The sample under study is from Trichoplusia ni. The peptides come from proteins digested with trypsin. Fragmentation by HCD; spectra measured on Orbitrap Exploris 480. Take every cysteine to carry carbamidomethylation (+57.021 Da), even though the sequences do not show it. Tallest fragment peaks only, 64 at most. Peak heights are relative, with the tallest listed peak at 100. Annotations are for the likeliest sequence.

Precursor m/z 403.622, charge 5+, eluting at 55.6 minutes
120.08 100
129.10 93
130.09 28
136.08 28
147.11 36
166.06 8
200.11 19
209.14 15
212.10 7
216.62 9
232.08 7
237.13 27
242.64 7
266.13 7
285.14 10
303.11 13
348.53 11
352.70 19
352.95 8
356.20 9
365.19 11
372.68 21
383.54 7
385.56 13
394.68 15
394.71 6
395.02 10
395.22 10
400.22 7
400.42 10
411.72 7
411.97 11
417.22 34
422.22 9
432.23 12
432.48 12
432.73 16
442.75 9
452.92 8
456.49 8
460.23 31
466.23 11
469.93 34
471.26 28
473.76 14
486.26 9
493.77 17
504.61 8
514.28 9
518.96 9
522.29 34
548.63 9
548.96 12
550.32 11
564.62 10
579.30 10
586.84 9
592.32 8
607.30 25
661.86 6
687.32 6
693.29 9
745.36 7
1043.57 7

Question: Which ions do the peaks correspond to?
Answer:
m/z 120.08: immonium F
m/z 129.10: y1-H2O
m/z 147.11: y1
m/z 522.29: y8++
m/z 469.93: y11+++
m/z 417.22: y6++
m/z 460.23: b3
m/z 130.09: y1-NH3
m/z 136.08: immonium Y
m/z 237.13: int(HV)
m/z 607.30: b4
m/z 372.68: b5++
m/z 200.11: b1
m/z 209.14: int(HV-CO)
m/z 473.76: y7++
m/z 432.23: a3
m/z 348.53: y8+++
m/z 579.30: a4
m/z 400.42: precursor-NH3^5 13C
m/z 285.14: int(FH)
m/z 518.96: y12+++
m/z 486.26: b7++
m/z 422.22: b6++
m/z 1043.57: y8
m/z 400.22: precursor-NH3^5

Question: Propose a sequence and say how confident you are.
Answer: (+43.01)-RPYFHVKPLERCQLK (strong)

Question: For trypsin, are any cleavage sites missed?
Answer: 1 missed, following R11.

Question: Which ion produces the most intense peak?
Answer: m/z 120.08: immonium F, the immonium ion of phenylalanine.

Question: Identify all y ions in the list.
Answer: y1, y6, y7, y8, y11 and y12.